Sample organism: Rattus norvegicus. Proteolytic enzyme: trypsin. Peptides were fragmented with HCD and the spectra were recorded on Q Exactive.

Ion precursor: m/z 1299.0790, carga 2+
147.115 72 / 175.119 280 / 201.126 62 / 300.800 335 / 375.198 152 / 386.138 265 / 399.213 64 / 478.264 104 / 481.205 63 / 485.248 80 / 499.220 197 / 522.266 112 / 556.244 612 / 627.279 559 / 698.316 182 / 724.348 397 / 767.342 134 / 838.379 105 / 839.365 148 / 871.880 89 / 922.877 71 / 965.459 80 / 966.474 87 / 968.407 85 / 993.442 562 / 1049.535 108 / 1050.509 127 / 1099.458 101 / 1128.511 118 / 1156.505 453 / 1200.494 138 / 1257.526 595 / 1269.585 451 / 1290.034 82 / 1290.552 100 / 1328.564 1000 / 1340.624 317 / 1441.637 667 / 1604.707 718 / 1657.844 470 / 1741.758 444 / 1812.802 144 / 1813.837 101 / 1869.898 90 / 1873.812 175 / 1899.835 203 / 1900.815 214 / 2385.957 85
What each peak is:
y1: 175.12
y3: 375.20
y4: 522.27
y6: 724.35
y7: 839.37
y8: 968.41
y9: 1099.46
y10: 1200.49
y11: 1257.53
y12: 1328.56
y13: 1441.64
y14: 1604.71
y15: 1741.76
y16: 1812.80
y17: 1899.84
b3: 386.14
b4: 499.22
b5: 556.24
b6: 627.28
b7: 698.32
b10: 993.44
b11: 1156.51
b12: 1269.59
b13: 1340.62
b18: 1873.81
b4-H2O: 481.21
b8-H2O: 767.34
b9-H2O: 838.38
a11: 1128.51
parent-NH3²⁺: 1290.55
AHYI internal: 485.25
Peptide call: C(+39.99)LELGAASAHYIAGTMEDMAFAER, 70%